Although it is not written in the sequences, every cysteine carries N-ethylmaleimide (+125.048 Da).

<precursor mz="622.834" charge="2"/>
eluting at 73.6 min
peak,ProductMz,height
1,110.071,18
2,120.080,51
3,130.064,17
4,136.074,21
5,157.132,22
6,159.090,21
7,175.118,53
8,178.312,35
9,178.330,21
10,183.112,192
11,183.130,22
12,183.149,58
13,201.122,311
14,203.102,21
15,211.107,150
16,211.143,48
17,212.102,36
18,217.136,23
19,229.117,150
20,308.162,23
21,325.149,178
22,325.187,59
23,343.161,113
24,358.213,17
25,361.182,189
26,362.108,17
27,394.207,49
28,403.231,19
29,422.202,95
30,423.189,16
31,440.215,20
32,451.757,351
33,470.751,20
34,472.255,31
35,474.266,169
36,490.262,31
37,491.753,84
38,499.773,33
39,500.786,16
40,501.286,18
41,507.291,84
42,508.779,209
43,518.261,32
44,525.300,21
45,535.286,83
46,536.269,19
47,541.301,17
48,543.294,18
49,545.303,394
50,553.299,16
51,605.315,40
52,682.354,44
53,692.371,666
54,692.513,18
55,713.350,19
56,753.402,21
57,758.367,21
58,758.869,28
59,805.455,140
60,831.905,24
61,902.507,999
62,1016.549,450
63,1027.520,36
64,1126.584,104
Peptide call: EVNPLFALGER (0.99)
PTMs: none
Formula: C56H89N15O17
Calculated mass: 1243.6561 Da
Explained intensity: 82%
Neutral mass: 1243.653 Da
Annotation:
120.080	immonium F
175.118	y1
183.149	int PL-CO
201.122	a2
211.107	b2-H2O
211.143	int PL
212.102	int NP
229.117	b2
325.149	b3-H2O
325.187	int NPL
343.161	b3
358.213	int PLF
361.182	y3
403.231	y7 2+
422.202	b4-H2O
423.189	b4-NH3
440.215	b4
451.757	y8 2+
472.255	int NPLF
474.266	y4
499.773	y9-H2O 2+
508.779	y9 2+
525.300	a5
535.286	b5-H2O
536.269	b5-NH3
545.303	y5
553.299	b5
682.354	b6-H2O
692.371	y6
805.455	y7
902.507	y8
1016.549	y9

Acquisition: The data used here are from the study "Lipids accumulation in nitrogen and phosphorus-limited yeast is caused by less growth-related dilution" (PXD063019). The study's record names Yarrowia lipolytica and Rhodotorula toruloides. Recorded for this sample: strain: IFO0880; material: cells; method: label-free data-dependent acquisition, Orbitrap Fusion Lumos. The digest was prepared with trypsin. Fragmentation | HCD.